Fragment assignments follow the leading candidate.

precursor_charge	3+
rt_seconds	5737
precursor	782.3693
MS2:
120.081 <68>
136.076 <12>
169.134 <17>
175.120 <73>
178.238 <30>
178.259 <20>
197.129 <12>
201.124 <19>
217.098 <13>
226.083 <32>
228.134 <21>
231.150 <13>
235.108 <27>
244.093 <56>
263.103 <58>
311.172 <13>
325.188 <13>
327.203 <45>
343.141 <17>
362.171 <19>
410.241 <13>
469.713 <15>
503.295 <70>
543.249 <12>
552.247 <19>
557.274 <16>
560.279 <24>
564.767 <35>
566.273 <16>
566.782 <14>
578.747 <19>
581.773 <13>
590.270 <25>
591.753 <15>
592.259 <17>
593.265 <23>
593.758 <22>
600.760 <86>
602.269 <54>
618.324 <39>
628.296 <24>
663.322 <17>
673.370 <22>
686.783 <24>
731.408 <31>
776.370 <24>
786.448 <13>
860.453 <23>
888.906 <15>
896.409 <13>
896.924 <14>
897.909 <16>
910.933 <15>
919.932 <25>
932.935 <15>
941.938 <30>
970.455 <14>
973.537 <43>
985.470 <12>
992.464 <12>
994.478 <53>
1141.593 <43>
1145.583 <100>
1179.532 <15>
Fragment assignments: y1 = 175.120; y4 = 503.295; y5 = 618.324; y6 = 731.408; y7 = 860.453; y8 = 973.537; y10 = 1145.583; y17(2+) = 941.938; y18(2+) = 992.464; b2 = 263.103; b3 = 362.171; b5 = 560.279; y17-18(2+) = 932.935; a2 = 235.108; precursor-18(3+) = 776.370; immonium F = 120.081
Likeliest peptide: FDVTPTVTVSDGDLEIDTVQR with a potassium ion in place of a proton (+37.956 Da); the site is not settled
Confidence: high, 90%
Lower-ranked matches: -
Organism: Moorella thermoacetica; Observed mass: 2344.086 Da

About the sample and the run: Source organism: Moorella thermoacetica ATCC 39073. Conditions of this sample: strain: ATCC 39073. Protease used: trypsin. These are HCD spectra acquired on Orbitrap Fusion Lumos.